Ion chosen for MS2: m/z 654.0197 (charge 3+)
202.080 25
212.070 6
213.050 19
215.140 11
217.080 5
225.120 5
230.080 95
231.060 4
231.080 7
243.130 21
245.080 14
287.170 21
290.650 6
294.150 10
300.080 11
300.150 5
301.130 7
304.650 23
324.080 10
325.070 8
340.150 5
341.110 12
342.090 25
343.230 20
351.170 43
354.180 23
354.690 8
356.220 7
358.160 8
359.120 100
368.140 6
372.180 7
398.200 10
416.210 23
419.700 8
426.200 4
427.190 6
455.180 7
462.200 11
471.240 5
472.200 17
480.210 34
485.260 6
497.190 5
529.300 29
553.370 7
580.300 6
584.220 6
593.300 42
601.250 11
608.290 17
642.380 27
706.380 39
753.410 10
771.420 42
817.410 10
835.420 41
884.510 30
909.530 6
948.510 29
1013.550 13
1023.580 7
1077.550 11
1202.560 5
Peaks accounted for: 301.130 -> b2, 304.650 -> b5 2+, 343.230 -> y3, 354.180 -> b6 2+, 419.700 -> b7 2+, 471.240 -> b4, 553.370 -> y5, 580.300 -> a5, 608.290 -> b5, 909.530 -> y9, 1023.580 -> y10
Top candidate: HYLGHVMVNGPTTPIPVK
Conf.: leaning
Precursor neutral mass: 1959.037 Da

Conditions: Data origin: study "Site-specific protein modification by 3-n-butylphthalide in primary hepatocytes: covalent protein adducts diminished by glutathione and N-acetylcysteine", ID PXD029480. The material is from Rattus norvegicus. Proteolysis was carried out with trypsin. Acquired on Q Exactive HF-X.